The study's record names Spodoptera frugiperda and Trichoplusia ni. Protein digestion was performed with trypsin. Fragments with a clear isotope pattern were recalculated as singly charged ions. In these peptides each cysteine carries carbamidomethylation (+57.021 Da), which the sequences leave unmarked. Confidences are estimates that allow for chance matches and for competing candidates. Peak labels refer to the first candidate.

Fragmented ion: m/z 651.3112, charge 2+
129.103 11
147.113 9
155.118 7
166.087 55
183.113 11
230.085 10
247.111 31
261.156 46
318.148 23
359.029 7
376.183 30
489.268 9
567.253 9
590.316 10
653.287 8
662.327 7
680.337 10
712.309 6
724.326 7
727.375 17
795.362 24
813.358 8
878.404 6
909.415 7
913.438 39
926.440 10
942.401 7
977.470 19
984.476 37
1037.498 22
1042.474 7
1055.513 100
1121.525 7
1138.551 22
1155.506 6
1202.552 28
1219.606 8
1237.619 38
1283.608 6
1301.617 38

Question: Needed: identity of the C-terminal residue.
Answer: K, that is, lysine.

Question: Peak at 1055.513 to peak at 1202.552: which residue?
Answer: Spacing 147.039 -> methionine (M) with oxidation, residue mass 147.035.

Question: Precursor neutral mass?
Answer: In daltons, 1300.608, from (m/z − 1.00728) × 2.

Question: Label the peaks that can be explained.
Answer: 1055.513 y10, 261.156 y2, 913.438 y8, 1301.617 p, 984.476 y9, 247.111 b2, 376.183 y3, 1202.552 y11, 318.148 b3, 1138.551 y11-CH4SO, 1037.498 y10-H2O, 977.470 b10-CH4SO, 727.375 y6, 183.113 b2-CH4SO, 129.103 y1-H2O, 926.440 b9, 590.316 y5, 489.268 y4, 147.113 y1, 813.358 b8, 1155.506 b11, 712.309 b7

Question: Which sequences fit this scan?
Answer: VM[+15.9949]AAGEHTIN[+0.9840]NK
ID confidence: probable
Close rivals: VM[+15.9949]AAGEHTINN[+0.9840]K, outside chance
These differ only in where the modification sits.

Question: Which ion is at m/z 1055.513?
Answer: Peak at m/z 1055.513, assigned y10: the last 10 residues (AAGEHTINNK), charge 1+.

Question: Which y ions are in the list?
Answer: y1, y2, y3, y4, y5, y6, y8, y9, y10 and y11.